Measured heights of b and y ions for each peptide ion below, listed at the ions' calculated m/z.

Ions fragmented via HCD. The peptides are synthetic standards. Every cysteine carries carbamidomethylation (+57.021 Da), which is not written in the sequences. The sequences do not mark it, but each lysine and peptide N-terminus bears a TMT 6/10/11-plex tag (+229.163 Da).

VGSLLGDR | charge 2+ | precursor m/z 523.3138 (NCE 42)
```text
- m/z 175.119, rel 100, label y1
- m/z 290.146, rel 4, label y2
- m/z 329.239, rel 15, label b1
- m/z 347.167, rel 6, label y3
- m/z 386.260, rel 9, label b2
- m/z 460.251, rel 6, label y4
- m/z 473.292, rel 48, label b3
- m/z 573.336, rel 4, label y5
- m/z 586.376, rel 42, label b4
- m/z 660.367, rel 3, label y6
- m/z 699.460, rel 7, label b5
- m/z 717.389, rel 19, label y7
- m/z 756.482, rel 4, label b6
- m/z 871.509, rel 12, label b7
```

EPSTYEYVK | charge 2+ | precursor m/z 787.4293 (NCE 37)
```text
- m/z 359.213, rel 100, label b1
- m/z 376.276, rel 57, label y1
- m/z 456.266, rel 5, label b2
- m/z 475.344, rel 28, label y2
- m/z 543.298, rel 8, label b3
- m/z 608.327, rel 3, label y8^2+
- m/z 638.407, rel 37, label y3
- m/z 644.345, rel 12, label b4
- m/z 767.450, rel 20, label y4
- m/z 807.409, rel 11, label b5
- m/z 930.513, rel 16, label y5
- m/z 936.451, rel 30, label b6
- m/z 1031.561, rel 9, label y6
- m/z 1099.515, rel 19, label b7
- m/z 1118.593, rel 8, label y7
- m/z 1198.583, rel 12, label b8
- m/z 1215.646, rel 59, label y8
```

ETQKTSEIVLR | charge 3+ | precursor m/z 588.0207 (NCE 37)
```text
- m/z 175.119, rel 40, label y1
- m/z 288.203, rel 2, label y2
- m/z 359.213, rel 12, label b1
- m/z 387.271, rel 2, label y3
- m/z 460.260, rel 5, label b2
- m/z 473.292, rel 8, label b4^2+
- m/z 500.355, rel 12, label y4
- m/z 523.816, rel 8, label b5^2+
- m/z 567.332, rel 10, label b6^2+
- m/z 631.853, rel 100, label b7^2+
- m/z 651.901, rel 5, label y9^2+
- m/z 688.395, rel 58, label b8^2+
- m/z 702.425, rel 20, label y10^2+
- m/z 716.430, rel 10, label y6
- m/z 737.930, rel 32, label b9^2+
- m/z 794.472, rel 20, label b10^2+
- m/z 817.478, rel 12, label y7
```

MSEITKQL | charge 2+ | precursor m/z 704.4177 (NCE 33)
```text
- m/z 361.211, rel 35, label b1
- m/z 448.243, rel 8, label b2
- m/z 524.316, rel 13, label y7^2+
- m/z 574.841, rel 56, label b6^2+
- m/z 577.285, rel 30, label b3
- m/z 617.418, rel 12, label y3
- m/z 638.870, rel 100, label b7^2+
- m/z 690.369, rel 25, label b4
- m/z 718.466, rel 24, label y4
- m/z 791.417, rel 12, label b5
- m/z 831.550, rel 20, label y5
- m/z 960.593, rel 9, label y6
- m/z 1047.625, rel 35, label y7
```

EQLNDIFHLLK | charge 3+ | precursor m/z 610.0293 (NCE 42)
```text
- m/z 359.213, rel 16, label b1
- m/z 370.255, rel 21, label y4^2+
- m/z 376.276, rel 66, label y1
- m/z 443.789, rel 2, label y5^2+
- m/z 487.271, rel 34, label b2
- m/z 489.360, rel 100, label y2
- m/z 600.355, rel 18, label b3
- m/z 602.444, rel 60, label y3
- m/z 613.822, rel 3, label b8^2+
- m/z 714.398, rel 8, label b4
- m/z 739.503, rel 14, label y4
- m/z 829.425, rel 91, label b5
- m/z 886.571, rel 5, label y5
- m/z 942.509, rel 24, label b6
- m/z 1089.578, rel 16, label b7
```

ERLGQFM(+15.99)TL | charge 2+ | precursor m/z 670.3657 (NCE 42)
```text
- m/z 132.102, rel 37, label y1
- m/z 233.150, rel 83, label y2
- m/z 343.213, rel 36, label b4^2+
- m/z 359.213, rel 33, label b1
- m/z 380.185, rel 1, label y3
- m/z 407.243, rel 100, label b5^2+
- m/z 480.777, rel 95, label b6^2+
- m/z 491.263, rel 1, label y8^2+
- m/z 515.314, rel 21, label b2
- m/z 554.295, rel 13, label b7^2+
- m/z 628.398, rel 5, label b3
- m/z 685.419, rel 32, label b4
- m/z 813.478, rel 37, label b5
- m/z 960.546, rel 23, label b6
```